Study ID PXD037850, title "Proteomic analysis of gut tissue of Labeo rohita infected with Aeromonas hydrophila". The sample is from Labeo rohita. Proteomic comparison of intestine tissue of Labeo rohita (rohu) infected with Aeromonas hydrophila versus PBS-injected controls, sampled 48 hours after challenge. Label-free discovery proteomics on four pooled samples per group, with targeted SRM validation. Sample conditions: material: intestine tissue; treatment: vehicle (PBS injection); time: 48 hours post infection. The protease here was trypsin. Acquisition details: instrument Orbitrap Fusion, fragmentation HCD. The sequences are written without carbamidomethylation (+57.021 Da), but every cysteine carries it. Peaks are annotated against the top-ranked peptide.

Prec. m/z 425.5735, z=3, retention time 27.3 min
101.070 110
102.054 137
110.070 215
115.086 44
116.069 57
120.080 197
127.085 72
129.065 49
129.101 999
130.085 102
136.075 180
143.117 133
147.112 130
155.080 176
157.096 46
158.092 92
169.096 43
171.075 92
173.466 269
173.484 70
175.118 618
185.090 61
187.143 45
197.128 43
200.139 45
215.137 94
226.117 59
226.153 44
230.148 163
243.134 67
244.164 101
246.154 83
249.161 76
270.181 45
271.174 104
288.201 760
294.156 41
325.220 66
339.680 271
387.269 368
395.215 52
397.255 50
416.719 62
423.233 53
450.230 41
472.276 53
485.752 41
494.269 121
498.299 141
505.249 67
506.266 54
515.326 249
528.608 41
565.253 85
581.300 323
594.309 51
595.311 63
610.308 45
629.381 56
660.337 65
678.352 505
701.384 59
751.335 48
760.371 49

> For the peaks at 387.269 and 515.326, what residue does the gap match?
Taking the difference yields 128.057, in agreement with glutamine (Q), residue mass 128.059.

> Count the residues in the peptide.
Number of residues: 11.

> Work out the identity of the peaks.
mz,ion
175.118,y1
288.201,y2
387.269,y3
515.326,y4
230.148,b2
472.276,b4
158.092,y1-NH3
271.174,y2-NH3
498.299,y4-NH3
325.220,b3-H2O
101.070,Imm-Q
102.054,Imm-E

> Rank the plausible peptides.
TKLESSNQVLR (confidence 99%)

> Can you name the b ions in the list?
b2 and b4.

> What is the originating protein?
Ras GTPase-activating IQGAP1 (ROHU_004109, A0A498NQN9), residues 1114 to 1124 (other genes whose proteins hold it: 2).

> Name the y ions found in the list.
y1, y2, y3 and y4.

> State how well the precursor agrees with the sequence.
Referenced to the computed m/z of 425.5736, the error is -0.3 ppm.